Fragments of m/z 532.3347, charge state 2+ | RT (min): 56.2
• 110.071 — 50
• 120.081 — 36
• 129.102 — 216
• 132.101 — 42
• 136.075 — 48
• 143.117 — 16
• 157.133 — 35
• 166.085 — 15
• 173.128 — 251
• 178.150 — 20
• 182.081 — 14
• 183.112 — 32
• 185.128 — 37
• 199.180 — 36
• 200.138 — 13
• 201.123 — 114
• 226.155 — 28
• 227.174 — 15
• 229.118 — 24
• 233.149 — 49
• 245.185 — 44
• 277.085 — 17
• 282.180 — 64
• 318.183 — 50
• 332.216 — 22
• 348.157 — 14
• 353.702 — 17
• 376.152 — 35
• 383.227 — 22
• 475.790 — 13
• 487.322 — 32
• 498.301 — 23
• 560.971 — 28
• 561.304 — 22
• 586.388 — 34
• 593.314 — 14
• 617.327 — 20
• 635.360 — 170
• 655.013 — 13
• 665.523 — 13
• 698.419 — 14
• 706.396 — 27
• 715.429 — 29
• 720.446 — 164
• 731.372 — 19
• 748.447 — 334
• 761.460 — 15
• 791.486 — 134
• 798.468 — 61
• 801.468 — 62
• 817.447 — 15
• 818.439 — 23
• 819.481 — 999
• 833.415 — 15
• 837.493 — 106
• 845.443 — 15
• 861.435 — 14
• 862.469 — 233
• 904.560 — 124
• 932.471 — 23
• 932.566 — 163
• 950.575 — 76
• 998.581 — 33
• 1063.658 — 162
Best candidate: ILDRHLAIL (almost certain, 99%)
PTMs: none
Chemical formula: C49H86N14O12
Precursor mass error: -0.1 ppm
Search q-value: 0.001
Protein match: Thioredoxin domain-containing protein 9 (TXNDC9, O14530)
Matched peaks: 110.071 (imm H), 132.101 (y1), 157.133 (internal LA-CO), 185.128 (internal LA), 199.180 (a2), 201.123 (internal LD-CO), 227.174 (b2), 229.118 (internal LD), 245.185 (y2), 318.183 (b5 2+), 475.790 (y8 2+), 498.301 (b4), 635.360 (b5), 720.446 (a6), 748.447 (b6), 791.486 (a7), 801.468 (b7-H2O), 819.481 (b7), 837.493 (y7), 932.566 (b8), 950.575 (y8), 1063.658 (p)

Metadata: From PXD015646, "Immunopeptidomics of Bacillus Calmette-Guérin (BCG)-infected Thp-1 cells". Sample conditions: organism: Homo sapiens infected with Mycobacterium bovis BCG; strain: THP-1; material: macrophage-like cells (PMA-differentiated); treatment: infection with BCG-GFP; extract: HLA class I-bound peptides (W6/32 immunoprecipitation); fraction: pooled even HPLC fractions. No protease step here; the peptides were measured undigested. Spectrometer: Orbitrap Fusion Lumos.